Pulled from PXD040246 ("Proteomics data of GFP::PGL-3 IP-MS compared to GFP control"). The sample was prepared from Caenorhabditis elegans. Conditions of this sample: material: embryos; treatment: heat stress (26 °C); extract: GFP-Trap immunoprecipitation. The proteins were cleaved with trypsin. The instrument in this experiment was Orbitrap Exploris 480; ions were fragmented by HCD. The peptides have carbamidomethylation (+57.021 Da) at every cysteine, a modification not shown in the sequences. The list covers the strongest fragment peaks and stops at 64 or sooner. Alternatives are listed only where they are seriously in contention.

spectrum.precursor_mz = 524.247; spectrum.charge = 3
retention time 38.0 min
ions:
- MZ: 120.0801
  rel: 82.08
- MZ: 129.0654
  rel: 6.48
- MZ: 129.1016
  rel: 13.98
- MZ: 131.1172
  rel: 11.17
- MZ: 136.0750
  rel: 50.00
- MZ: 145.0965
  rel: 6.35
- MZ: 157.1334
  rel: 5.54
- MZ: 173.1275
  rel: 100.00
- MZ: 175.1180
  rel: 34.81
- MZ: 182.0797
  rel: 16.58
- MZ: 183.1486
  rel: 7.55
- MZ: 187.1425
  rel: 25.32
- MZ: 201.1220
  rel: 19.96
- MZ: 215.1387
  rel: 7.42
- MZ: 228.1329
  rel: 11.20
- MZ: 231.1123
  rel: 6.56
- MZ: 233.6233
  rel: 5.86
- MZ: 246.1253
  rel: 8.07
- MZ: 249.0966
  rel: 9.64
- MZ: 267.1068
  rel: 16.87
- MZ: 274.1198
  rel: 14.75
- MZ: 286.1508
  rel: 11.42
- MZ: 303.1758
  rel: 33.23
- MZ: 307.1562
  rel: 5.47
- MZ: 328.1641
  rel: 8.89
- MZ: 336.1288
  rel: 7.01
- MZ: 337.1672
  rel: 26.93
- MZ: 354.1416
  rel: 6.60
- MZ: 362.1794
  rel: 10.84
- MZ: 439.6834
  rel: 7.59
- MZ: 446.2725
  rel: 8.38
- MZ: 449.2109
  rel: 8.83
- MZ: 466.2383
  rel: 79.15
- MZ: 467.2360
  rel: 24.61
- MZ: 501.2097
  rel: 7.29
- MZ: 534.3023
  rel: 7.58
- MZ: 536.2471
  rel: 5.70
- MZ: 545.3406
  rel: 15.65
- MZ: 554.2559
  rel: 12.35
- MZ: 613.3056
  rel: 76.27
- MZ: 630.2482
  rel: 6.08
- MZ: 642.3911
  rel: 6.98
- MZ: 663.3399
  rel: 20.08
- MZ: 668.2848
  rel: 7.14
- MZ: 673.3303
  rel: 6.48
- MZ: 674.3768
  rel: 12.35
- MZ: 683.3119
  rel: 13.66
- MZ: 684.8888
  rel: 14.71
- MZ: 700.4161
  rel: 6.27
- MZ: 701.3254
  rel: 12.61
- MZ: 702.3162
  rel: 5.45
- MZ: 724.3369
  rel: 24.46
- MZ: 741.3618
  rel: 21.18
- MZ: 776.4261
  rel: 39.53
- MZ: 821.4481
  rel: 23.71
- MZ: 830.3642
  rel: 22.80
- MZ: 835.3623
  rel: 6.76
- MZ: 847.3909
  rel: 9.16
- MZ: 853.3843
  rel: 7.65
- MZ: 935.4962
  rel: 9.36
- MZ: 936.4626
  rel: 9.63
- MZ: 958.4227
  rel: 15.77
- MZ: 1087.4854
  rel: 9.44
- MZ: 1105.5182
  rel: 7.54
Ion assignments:
173.1275 a2
120.0801 imm. F
466.2383 y3
613.3056 y4
136.0750 imm. Y
175.1180 y1
303.1758 y2
724.3369 y5-NH3
830.3642 b7
741.3618 y5
201.1220 b2
267.1068 int EH
958.4227 b8
683.3119 b6-H2O
701.3254 b6
554.2559 b5
286.1508 y2-NH3
249.0966 int EH-H2O
1087.4854 b9-H2O
449.2109 b4-H2O
853.3843 y6-NH3
501.2097 int EHSF
336.1288 int EHS-H2O
354.1416 int EHS
673.3303 a6
233.6233 y3++
536.2471 b5-H2O
307.1562 y4++
Sequence: SLEHSFEQFYQR
Estimated probability: 99%
Could also be: none close
Modified residues: none; Theoretical neutral mass: 1569.7212 Da; Share of listed intensity explained: 62%; Source protein: BPTI/Kunitz inhibitor domain-containing protein (cpg-23, Q8MYP4); Residues: 352-363; Order not fixed by the main ion series: S1-L2, E3-S5